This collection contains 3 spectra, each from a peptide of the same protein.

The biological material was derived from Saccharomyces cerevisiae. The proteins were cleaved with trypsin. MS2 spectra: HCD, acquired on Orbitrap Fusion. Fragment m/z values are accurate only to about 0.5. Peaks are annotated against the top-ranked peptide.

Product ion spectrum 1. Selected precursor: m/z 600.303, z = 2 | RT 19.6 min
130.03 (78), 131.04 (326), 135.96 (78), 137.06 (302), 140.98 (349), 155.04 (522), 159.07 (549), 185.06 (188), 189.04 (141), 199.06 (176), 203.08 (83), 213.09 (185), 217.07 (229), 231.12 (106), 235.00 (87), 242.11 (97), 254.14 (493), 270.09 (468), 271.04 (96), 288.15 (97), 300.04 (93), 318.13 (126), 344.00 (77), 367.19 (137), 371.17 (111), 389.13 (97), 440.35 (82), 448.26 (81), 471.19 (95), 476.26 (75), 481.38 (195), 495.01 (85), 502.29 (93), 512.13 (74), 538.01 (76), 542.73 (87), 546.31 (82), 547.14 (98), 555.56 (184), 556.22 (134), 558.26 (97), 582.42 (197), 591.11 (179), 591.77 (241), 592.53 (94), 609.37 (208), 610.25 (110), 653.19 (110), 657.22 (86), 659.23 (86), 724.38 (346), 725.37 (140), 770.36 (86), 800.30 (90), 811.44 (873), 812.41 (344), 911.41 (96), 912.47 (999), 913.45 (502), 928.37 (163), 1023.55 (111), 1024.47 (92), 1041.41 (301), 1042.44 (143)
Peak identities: 155.04 (y1) | 254.14 (y2) | 367.19 (y3) | 481.38 (y4) | 609.37 (y5) | 724.38 (y6) | 811.44 (y7) | 912.47 (y8) | 1041.41 (y9) | 159.07 (b2) | 288.15 (b3) | 389.13 (b4) | 476.26 (b5) | 137.06 (y1-H2O) | 1023.55 (y9-H2O) | 512.13 (y9-H2O^2) | 140.98 (b2-H2O) | 270.09 (b3-H2O) | 371.17 (b4-H2O) | 928.37 (b9-H2O) | 131.04 (a2) | 610.25 (y5 13C) | 725.37 (y6 13C) | 812.41 (y7 13C) | 913.45 (y8 13C) | 1042.44 (y9 13C)
Peptide: ASETSDQNIVK(+8)
Match probability: 0.99
Could also be: none

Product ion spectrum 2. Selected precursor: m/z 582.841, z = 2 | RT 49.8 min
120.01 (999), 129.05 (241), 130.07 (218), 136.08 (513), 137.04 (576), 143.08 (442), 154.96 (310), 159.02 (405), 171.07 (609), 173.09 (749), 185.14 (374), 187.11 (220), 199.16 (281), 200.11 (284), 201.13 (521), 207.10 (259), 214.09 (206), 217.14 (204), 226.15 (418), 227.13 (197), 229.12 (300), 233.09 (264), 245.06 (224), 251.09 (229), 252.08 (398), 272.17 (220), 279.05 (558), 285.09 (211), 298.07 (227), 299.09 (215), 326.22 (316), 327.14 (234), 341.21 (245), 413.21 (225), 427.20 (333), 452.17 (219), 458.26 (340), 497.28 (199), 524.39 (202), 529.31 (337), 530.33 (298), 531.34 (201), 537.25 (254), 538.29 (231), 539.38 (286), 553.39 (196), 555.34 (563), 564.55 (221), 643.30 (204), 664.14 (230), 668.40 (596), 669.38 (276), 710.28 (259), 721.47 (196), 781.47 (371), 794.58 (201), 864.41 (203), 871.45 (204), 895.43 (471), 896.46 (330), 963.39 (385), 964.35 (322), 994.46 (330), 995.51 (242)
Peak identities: 326.22 (y3) | 427.20 (y4) | 555.34 (y5) | 668.40 (y6) | 781.47 (y7) | 895.43 (y8) | 994.46 (y9) | 171.07 (b2) | 497.28 (b5) | 537.25 (y5-H2O) | 252.08 (b3-H2O) | 721.47 (b7-NH3) | 143.08 (a2) | 669.38 (y6 13C) | 896.46 (y8 13C) | 995.51 (y9 13C)
Peptide: VAVNLLQTHGL
Match probability: 0.99
Could also be: none

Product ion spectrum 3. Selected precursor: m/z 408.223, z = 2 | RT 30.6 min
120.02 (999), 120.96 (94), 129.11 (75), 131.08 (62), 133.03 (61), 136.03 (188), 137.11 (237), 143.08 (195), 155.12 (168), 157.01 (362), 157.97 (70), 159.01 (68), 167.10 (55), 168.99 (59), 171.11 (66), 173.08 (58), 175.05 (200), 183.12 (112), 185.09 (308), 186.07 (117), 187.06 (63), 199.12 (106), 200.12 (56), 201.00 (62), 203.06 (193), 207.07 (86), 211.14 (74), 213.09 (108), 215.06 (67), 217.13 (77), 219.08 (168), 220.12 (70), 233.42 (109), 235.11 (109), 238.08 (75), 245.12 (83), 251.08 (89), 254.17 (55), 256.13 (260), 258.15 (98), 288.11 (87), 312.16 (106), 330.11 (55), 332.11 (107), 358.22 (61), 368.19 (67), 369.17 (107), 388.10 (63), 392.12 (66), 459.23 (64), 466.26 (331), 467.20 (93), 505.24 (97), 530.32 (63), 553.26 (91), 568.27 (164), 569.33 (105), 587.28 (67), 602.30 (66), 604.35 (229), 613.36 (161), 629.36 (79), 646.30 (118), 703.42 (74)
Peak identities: 155.12 (y1) | 256.13 (y2) | 369.17 (y3) | 466.26 (y4) | 613.36 (y5) | 203.06 (b2) | 137.11 (y1-H2O) | 238.08 (y2-H2O) | 185.09 (b2-H2O) | 332.11 (b3-H2O) | 175.05 (a2) | 120.02 (immonium F) | 467.20 (y4 13C)
Peptide: SDFPITK(+8)
Match probability: 0.99
Could also be: none

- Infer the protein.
  U3 small nucleolar RNA-associated protein 22 (UTP22, P53254).

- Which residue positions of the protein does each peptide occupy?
  ASETSDQNIVK (9-19), SDFPITK (590-596), VAVNLLQTHGL (1070-1080).

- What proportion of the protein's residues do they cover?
  29 of 1237 amino acid residues (2%).